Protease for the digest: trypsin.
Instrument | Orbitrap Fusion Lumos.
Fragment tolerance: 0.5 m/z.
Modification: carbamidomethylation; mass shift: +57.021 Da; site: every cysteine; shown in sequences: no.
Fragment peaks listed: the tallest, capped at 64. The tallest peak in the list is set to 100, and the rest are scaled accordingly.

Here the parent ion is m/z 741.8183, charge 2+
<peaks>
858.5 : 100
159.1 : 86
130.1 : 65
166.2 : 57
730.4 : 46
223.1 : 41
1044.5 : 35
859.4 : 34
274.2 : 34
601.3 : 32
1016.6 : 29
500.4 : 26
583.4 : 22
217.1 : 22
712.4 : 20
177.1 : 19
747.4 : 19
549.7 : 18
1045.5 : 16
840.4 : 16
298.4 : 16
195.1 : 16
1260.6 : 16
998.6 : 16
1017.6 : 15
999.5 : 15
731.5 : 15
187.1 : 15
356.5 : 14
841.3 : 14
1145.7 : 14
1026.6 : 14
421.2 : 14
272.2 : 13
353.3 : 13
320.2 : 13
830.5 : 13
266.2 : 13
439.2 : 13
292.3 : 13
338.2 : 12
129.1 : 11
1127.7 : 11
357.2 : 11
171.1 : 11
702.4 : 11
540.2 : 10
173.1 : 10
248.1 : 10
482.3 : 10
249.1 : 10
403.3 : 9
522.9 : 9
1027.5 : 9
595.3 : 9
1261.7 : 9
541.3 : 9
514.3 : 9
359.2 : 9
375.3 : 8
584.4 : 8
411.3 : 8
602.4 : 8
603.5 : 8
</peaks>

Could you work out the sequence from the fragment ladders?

For precursor m/z 741.8183 and charge 2+: neutral mass 1481.622 Da.

For the y series, read from the C-terminus and start from water plus a proton (19.018):
y1 166.2: +147.2 = F
y2 223.1: +56.9 = G
y3 338.2: +115.1 = D
y4 439.2: +101.0 = T
Whole peptide (MH+) minus the last y ion: 1043.4 = a stretch of undetermined residues

b ladder, read from the N-terminal end, beginning with a proton (1.007):
b2 195.1: +194.1 = a gap, perhaps G + H, or P + P
b3 266.2: +71.1 = A
b4 353.3: +87.1 = S
b5 500.4: +147.1 = F
b6 601.3: +100.9 = T
b7 730.4: +129.1 = E
b8 858.5: +128.1 = K/Q
b9 1044.5: +186.0 = W
b10 1145.7: +101.2 = T
b11 1260.6: +114.9 = D
The last b ion falls 204.0 short of MH+ minus water, which corresponds to a gap, perhaps F + G, or G + M(+15.99)

These steps get as far as (194.1 Da)ASFTE(K/Q)WTDGF, leaving the gaps open.

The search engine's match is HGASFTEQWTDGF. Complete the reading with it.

194.1 = HG (calculated 194.080)
Peptide mass: 1481.621 Da (calculated).

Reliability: 0.99
Explained peaks: immonium W = 159.1, y1 = 166.2, b2-18 = 177.1, b2 = 195.1, y2 = 223.1, b3-18 = 248.1, b3 = 266.2, y3-18 = 320.2, y3 = 338.2, b4 = 353.3, y4 = 439.2, b5-18 = 482.3, b5 = 500.4, b6-18 = 583.4, b6-18 iso1 = 584.4, b6 = 601.3, b6 iso1 = 602.4, a7 = 702.4, b7-18 = 712.4, b7 = 730.4, b7 iso1 = 731.5, a8 = 830.5, b8-18 = 840.4, b8 = 858.5, b8 iso1 = 859.4, a9 = 1016.6, b9-18 = 1026.6, b9 = 1044.5, b9 iso1 = 1045.5, b10 = 1145.7, b11 = 1260.6, b11 iso1 = 1261.7